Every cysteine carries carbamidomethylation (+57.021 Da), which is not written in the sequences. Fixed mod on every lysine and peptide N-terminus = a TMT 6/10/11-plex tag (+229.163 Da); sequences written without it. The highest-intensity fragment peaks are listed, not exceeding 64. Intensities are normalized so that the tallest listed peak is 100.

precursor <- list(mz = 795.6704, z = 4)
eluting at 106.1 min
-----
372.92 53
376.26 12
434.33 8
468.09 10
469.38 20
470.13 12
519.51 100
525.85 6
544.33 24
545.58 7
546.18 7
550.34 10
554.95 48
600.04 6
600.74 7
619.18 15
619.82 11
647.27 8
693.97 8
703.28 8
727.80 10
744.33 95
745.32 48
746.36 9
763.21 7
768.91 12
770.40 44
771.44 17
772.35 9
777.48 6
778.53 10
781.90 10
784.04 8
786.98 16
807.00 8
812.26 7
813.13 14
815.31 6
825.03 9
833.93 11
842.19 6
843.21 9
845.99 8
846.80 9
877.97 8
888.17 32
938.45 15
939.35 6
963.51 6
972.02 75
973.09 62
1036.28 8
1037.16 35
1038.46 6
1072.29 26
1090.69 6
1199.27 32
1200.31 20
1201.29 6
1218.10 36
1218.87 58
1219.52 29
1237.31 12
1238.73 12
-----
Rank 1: AAATPEPAVAQPDSTALEGATGQAPPSSK with an M+1 precursor (confidence 0.60); alternatively AAATPEPAVAQ[Deamidated]PDSTALEGATGQAPPSSK (confidence 0.25)
The extra dalton could be deamidation or an isotope peak.
From protein: CaM kinase-like vesicle-associated protein (Camkv, Q3UHL1); Species: Mus musculus
Annotated peaks for the leading candidate:
y5++	372.92
y1	376.26
b4	544.33
y3	550.34
b10++	554.95
y4	647.27
y5	744.33
y5 isotope	745.32
b6	770.40
b6 isotope	771.44
y6	815.31
b8	938.45
b8 isotope	939.35
y18++	972.02
y19++	1036.28
b24++	1218.10
b11-NH3	1219.52

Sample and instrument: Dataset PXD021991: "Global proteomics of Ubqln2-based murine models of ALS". The study covers Homo sapiens and Mus musculus. Experimental condition: material: hippocampus; tmt channels: Ubqln2 knockout and wild type littermates mixed; method: TMT10-plex SPS-MS3, Orbitrap Fusion; fraction: 9. Enzyme used for proteolysis: trypsin. Fragmentation technique: CID. Low-resolution MS/MS; allow 0.5 m/z on fragment masses.